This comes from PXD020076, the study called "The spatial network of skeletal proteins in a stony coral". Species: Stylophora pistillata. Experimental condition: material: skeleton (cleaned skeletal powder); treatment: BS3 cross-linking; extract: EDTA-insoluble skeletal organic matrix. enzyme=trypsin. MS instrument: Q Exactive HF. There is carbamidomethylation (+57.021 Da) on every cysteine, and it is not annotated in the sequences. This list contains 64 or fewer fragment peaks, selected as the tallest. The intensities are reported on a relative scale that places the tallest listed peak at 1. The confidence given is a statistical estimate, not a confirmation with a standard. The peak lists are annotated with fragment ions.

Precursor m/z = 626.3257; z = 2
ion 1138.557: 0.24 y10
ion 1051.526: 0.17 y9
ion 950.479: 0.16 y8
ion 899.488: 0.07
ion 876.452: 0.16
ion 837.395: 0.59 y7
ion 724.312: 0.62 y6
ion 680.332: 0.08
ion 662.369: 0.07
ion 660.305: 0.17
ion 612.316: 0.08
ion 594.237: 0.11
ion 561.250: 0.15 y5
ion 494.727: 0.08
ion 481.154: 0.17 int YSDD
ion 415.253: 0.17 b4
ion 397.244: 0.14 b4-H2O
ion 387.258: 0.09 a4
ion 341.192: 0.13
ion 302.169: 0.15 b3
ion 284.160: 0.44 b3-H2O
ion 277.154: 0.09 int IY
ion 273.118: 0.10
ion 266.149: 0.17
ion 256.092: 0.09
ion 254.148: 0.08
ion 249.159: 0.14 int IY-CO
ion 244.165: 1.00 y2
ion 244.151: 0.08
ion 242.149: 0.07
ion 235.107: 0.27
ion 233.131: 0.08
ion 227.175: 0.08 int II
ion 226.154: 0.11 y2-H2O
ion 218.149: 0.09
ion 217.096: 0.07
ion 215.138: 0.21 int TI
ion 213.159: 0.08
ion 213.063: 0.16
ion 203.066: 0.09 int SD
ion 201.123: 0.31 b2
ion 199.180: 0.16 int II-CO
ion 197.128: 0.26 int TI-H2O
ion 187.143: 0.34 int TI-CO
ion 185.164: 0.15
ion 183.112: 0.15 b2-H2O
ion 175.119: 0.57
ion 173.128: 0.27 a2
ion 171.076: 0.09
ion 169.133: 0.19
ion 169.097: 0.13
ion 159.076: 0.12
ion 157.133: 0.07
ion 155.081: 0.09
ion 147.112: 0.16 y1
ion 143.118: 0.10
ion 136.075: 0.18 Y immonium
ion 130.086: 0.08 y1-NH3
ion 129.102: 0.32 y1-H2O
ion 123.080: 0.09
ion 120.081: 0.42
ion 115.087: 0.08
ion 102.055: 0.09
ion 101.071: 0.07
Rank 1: ISTIIYSDDPK
Reliability: 99%
Next best: n/a
Mods: none; Molecular formula: C56H90N12O20; Theoretical neutral mass: 1250.6394 Da; Error: -2.1 ppm; Backbone bonds with an ion: 8 of 10; Protein's organism: Stylophora pistillata; Residues the ladder does not order: S7-D9